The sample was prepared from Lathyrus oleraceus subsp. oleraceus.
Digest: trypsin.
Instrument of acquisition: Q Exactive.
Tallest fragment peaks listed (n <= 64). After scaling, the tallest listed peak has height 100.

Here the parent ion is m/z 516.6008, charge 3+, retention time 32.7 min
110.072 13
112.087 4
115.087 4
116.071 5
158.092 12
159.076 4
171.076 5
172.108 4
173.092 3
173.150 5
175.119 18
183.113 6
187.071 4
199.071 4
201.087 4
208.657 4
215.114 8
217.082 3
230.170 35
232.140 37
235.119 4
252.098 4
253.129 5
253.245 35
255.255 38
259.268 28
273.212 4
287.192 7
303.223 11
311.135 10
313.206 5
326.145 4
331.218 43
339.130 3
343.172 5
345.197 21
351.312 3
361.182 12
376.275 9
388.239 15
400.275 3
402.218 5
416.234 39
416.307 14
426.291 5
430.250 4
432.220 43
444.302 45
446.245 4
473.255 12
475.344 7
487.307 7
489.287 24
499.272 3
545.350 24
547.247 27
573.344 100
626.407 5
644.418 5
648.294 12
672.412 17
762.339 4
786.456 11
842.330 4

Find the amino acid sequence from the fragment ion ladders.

The precursor ion at m/z 516.6008 carries charge 3+, so its neutral mass is 1546.781 Da.

y series from the C-terminal end, starting value H2O + H+ (19.018):
y1 175.119: +156.101 = R
y2 232.140: +57.021 = G
y3 361.182: +129.042 = E
y4 432.220: +71.038 = A
y5 547.247: +115.027 = D
y6 648.294: +101.047 = T
y7 762.339: +114.045 = N
Spacing between the final y ion and MH+: 785.45 = an unread stretch

b ladder, read from the N-terminal end, beginning with a proton (1.007):
b1 331.218: +330.211 = T with the terminal +229.16
b2 444.302: +113.084 = L/I
b3 573.344: +129.042 = E
b4 672.412: +99.068 = V
b5 786.456: +114.044 = N

The peptide assignment is [TMT6plex]-TIEVNNTDAEGR, for which the calculated mass is 1546.779 Da. The steps do not tell L from I, so the letters chosen there are not shown by the ladders.

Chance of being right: 99%
Ions assigned:
* 112.087 = immonium R-17
* 158.092 = y1-17
* 159.076 = DA-28 internal
* 173.092 = AE-28 internal
* 175.119 = y1
* 187.071 = DA internal
* 199.071 = TD-18 internal
* 201.087 = AE internal
* 215.114 = y2-17
* 217.082 = TD internal
* 230.170 = cleaved tag
* 232.140 = y2
* 303.223 = a1
* 331.218 = b1
* 343.172 = y3-18
* 361.182 = y3
* 416.307 = a2
* 426.291 = b2-18
* 432.220 = y4
* 444.302 = b2
* 545.350 = a3
* 547.247 = y5
* 573.344 = b3
* 644.418 = a4
* 648.294 = y6
* 672.412 = b4
* 762.339 = y7
* 786.456 = b5